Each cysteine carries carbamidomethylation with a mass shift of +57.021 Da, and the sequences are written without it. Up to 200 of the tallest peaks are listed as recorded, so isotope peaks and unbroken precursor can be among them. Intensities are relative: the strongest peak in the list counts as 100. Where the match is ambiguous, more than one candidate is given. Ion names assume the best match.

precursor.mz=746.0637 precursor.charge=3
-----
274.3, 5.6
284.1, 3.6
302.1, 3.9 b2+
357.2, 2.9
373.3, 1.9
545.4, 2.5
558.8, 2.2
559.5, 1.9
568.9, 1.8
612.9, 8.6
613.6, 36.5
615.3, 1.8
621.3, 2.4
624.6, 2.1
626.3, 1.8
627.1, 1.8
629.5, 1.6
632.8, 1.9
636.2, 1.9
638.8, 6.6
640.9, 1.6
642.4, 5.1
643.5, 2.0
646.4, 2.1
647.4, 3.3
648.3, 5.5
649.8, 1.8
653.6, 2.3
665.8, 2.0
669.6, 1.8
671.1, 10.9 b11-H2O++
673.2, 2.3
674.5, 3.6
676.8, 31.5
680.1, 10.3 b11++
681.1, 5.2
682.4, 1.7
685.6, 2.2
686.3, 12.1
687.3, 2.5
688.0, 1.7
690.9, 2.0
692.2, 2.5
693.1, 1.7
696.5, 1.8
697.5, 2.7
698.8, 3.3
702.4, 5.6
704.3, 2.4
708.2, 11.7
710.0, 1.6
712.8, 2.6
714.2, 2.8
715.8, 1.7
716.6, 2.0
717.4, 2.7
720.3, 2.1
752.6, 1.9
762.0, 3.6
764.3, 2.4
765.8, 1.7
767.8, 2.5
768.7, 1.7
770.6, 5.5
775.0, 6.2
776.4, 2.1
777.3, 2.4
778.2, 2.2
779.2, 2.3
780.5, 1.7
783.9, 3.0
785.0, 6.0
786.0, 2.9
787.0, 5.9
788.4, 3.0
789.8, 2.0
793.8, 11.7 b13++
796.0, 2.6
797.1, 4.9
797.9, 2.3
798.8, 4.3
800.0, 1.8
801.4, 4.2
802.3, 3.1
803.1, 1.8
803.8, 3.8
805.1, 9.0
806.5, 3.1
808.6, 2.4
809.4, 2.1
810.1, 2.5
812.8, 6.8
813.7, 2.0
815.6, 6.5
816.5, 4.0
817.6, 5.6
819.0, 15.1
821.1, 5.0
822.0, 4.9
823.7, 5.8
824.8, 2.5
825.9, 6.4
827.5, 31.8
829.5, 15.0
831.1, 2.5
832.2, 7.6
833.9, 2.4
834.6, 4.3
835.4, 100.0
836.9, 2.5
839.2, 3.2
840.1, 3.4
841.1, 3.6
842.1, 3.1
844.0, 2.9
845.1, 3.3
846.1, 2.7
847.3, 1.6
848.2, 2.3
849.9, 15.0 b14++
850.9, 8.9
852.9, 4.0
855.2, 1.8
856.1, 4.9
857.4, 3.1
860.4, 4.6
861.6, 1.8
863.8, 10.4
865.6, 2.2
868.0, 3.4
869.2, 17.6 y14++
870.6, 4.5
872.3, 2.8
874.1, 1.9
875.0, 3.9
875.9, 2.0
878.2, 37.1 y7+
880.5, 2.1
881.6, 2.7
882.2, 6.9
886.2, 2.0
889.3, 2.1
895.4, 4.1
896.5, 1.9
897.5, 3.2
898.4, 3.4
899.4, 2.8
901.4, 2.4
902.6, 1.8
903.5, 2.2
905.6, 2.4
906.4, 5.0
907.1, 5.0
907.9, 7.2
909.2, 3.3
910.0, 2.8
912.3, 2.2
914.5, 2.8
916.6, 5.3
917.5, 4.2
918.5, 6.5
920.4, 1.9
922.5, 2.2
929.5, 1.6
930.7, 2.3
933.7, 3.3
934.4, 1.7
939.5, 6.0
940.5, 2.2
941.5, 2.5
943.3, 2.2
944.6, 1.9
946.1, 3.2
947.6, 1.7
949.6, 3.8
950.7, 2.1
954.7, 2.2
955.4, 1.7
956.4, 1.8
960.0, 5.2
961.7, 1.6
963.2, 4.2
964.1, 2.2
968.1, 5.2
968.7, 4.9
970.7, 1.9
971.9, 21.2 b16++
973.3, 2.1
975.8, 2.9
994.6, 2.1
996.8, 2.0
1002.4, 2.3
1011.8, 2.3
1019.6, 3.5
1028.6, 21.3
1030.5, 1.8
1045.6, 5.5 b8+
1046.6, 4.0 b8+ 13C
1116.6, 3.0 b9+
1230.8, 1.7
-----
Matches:
1) DWTPRFLEANKKVLNELY | 0.99
Molecular formula: C104H158N26O29
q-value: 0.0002
Protein match: Probable ketol-acid reductoisomerase, mitochondrial (ilv5, P78827)
Protein's organism: Schizosaccharomyces pombe

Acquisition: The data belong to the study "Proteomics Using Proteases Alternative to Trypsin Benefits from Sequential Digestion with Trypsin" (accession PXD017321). Sample: Schizosaccharomyces pombe OY26. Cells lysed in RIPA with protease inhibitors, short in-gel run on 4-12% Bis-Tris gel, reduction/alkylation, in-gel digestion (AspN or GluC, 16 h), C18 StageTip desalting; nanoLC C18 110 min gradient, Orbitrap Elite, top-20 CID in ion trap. Digestion enzyme: Asp-N. Fragment spectra were generated by CID and measured on LTQ Orbitrap Elite. Low-resolution MS/MS; allow 0.5 m/z on fragment masses.